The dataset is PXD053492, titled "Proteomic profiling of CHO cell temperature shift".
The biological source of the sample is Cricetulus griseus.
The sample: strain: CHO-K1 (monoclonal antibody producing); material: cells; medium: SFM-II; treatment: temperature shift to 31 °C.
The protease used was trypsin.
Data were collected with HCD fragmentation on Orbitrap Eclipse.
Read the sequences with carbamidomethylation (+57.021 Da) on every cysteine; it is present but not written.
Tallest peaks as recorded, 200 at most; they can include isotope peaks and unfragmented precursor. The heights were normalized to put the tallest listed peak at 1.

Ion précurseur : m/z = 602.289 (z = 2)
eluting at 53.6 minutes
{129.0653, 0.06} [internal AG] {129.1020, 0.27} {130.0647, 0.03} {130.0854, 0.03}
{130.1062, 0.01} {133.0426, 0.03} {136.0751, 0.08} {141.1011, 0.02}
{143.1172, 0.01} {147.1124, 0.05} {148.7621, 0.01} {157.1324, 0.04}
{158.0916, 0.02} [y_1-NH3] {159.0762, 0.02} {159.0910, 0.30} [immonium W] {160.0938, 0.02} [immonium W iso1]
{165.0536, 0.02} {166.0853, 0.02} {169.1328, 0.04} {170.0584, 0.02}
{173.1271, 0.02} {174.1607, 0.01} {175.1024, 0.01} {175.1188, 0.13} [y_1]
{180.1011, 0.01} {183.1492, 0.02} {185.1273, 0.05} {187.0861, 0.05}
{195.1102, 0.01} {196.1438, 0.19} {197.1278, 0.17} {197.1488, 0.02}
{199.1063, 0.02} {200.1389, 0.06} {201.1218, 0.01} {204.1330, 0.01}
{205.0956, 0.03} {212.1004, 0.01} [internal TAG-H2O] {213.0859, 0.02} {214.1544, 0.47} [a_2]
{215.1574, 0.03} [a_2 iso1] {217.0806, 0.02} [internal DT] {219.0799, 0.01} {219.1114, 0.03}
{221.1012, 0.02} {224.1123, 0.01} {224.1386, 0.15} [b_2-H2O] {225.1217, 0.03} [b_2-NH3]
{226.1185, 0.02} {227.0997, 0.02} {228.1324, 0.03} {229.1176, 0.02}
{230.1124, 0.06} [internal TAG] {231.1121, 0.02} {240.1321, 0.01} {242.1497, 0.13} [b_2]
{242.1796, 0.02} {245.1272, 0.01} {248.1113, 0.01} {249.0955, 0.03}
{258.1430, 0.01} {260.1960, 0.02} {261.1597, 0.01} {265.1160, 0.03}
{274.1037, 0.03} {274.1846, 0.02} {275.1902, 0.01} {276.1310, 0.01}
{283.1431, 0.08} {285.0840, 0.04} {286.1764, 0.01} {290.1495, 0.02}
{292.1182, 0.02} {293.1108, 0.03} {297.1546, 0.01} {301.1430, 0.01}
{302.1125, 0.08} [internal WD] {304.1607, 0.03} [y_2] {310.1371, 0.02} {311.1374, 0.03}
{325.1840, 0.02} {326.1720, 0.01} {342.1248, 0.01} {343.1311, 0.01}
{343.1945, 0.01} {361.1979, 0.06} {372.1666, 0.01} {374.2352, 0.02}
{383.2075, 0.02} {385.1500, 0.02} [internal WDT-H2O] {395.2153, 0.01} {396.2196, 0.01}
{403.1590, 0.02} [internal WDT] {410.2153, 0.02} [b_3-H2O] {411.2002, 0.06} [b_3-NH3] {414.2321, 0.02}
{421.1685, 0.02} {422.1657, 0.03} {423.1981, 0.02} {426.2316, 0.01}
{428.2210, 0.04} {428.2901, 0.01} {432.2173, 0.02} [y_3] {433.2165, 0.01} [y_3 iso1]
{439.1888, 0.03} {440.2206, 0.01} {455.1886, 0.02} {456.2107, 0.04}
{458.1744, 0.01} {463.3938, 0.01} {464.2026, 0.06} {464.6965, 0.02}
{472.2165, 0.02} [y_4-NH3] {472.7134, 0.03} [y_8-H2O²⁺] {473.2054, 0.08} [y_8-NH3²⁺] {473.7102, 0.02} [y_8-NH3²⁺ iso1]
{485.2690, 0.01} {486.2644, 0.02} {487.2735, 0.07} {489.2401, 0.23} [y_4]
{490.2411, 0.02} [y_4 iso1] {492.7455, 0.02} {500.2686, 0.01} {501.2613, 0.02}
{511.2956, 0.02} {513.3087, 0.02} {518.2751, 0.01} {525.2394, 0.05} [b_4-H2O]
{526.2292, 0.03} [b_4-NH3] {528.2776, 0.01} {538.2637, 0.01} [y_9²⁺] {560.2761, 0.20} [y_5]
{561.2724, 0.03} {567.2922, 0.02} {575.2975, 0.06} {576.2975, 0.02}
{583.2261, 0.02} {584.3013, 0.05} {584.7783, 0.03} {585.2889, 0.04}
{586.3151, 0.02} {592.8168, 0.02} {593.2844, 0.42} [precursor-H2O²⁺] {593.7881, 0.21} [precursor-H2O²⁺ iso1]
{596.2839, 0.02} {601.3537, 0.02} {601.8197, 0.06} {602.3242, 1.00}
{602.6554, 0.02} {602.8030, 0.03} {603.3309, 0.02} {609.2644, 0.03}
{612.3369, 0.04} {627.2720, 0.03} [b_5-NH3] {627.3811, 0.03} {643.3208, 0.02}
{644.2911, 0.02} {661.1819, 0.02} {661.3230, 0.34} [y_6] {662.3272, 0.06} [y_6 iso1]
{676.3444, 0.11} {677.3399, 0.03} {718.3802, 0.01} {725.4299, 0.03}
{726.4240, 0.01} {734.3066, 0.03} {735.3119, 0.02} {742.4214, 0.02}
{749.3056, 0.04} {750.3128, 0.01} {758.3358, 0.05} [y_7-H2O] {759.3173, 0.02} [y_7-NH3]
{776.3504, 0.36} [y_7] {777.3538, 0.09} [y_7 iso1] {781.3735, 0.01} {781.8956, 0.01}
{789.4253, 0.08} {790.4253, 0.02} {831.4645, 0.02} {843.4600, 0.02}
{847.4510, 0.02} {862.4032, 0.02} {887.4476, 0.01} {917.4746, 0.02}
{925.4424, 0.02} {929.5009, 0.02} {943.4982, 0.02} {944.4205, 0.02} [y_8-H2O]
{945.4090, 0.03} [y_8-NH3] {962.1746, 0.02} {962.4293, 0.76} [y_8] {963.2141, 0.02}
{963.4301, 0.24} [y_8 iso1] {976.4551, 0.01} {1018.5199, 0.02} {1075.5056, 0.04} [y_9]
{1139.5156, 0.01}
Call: QIWDTAGQER
Est. probability: 60%
Competing matches: QLWDTAGQER (35%)
These differ only by I and L, which have the same mass.